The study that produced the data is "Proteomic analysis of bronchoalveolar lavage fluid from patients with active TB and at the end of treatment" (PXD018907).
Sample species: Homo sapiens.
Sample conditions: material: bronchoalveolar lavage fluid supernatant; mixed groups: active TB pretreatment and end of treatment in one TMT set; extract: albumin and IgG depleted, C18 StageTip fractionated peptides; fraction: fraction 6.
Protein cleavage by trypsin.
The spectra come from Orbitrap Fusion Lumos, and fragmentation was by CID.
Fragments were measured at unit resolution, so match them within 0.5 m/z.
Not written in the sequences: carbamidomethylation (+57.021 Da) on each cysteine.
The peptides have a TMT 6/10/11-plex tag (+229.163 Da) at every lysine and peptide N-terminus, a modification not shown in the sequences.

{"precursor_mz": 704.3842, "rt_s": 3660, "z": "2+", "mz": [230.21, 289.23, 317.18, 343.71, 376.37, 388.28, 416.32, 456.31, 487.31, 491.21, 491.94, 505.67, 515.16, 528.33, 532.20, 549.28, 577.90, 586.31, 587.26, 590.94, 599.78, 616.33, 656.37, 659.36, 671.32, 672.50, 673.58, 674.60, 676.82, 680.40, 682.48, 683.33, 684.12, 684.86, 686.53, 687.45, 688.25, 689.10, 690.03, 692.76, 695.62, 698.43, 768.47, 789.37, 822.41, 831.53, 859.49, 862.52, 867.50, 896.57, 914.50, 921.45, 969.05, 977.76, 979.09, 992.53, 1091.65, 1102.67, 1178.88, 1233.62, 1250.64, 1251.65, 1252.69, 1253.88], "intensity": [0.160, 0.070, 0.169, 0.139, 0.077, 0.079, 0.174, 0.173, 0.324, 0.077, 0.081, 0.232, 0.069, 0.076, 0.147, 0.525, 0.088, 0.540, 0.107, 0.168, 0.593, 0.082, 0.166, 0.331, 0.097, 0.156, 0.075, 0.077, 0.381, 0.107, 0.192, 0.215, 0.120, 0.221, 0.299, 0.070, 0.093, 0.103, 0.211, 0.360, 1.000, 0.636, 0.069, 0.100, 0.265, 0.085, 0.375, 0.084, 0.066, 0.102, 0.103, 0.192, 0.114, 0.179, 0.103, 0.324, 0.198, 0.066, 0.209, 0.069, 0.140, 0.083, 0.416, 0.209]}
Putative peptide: SVAVLCPYNR
ID confidence: 0.99
PTMs: only the fixed ones
Backbone bonds with an ion: 6 of 9
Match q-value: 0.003
From protein: Polymeric immunoglobulin receptor (PIGR, P01833)
Species: Homo sapiens
Precursor neutral mass: 1406.754 Da
Order not fixed by the main ion series: L5-C6, P7-N9
Fragment matches: b1 (317.18), a2 (388.28), b2 (416.32), b3 (487.31), y4-NH3 (532.20), y4 (549.28), b4 (586.31), b4 13C (587.26), prec-H2O²⁺ (695.62), y6 (822.41), a6 (831.53), b6 (859.49), y7 (921.45), y8 (992.53), y9 (1091.65), b8-NH3 (1102.67), b9 (1233.62)